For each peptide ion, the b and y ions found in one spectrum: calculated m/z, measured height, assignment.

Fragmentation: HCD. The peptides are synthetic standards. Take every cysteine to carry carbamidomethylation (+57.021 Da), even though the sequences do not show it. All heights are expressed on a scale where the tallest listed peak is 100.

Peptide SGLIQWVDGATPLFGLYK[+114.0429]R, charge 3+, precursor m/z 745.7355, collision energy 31
145.061	2	b2
175.119	14	y1
258.145	97	b3
290.664	1	y3²⁺
347.206	2	y4²⁺
371.229	30	b4
375.716	3	y5²⁺
417.257	14	y2
449.251	18	y6²⁺
499.287	20	b5
505.793	1	y7²⁺
554.319	89	y8²⁺
580.320	42	y3
604.843	18	y9²⁺
640.362	2	y10²⁺
668.872	4	y11²⁺
685.367	15	b6
693.404	18	y4
726.386	7	y12²⁺
750.426	100	y5
775.920	6	y13²⁺
784.435	11	b7
868.960	12	y14²⁺
897.494	76	y6
932.989	7	y15²⁺
956.484	4	b9
989.531	2	y16²⁺
1010.578	15	y7
1027.521	8	b10
1107.631	83	y8
1128.568	10	b11
1208.679	13	y9
1279.716	2	y10
1336.737	6	y11
1338.705	4	b13
1451.764	9	y12
1550.833	3	y13

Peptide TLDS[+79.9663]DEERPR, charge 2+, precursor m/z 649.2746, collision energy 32
175.119	69	y1
215.139	50	b2
272.172	100	y2
343.683	97	y5²⁺
401.196	31	y6²⁺
428.273	46	y3
484.695	49	y7²⁺
557.315	35	y4
598.751	24	y9²⁺
686.358	34	y5

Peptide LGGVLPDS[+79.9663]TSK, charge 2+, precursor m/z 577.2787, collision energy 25
147.113	9	y1
171.113	10	b2
228.134	13	b3
327.203	50	b4
440.287	29	b5
492.226	3	y9²⁺
502.191	5	y4
520.737	3	y10²⁺
714.271	100	y6
827.355	47	y7
926.423	4	y8
983.445	14	y9
1040.466	19	y10

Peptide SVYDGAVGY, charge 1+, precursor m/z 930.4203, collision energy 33
182.081	22	y1
187.108	68	b2
239.103	44	y2
338.171	40	y3
350.171	20	b3
409.208	4	y4
465.198	28	b4
466.230	4	y5
522.219	30	b5
581.257	2	y6
593.257	100	b6
692.325	16	b7
744.320	6	y7
749.346	4	b8

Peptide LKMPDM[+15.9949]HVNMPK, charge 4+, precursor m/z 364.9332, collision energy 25
147.113	32	y1
242.186	31	b2
244.166	61	y2
293.157	3	b5²⁺
294.662	2	y5²⁺
362.169	11	y9³⁺
363.192	8	y6²⁺
373.227	12	b3
375.206	10	y3
435.204	9	b7²⁺
436.710	31	y7²⁺
448.547	75	y11³⁺
489.249	23	y4
494.223	14	y8²⁺
541.760	26	b9²⁺
542.749	100	y9²⁺
588.317	15	y5
607.280	2	b10²⁺
608.270	21	y10²⁺
725.376	9	y6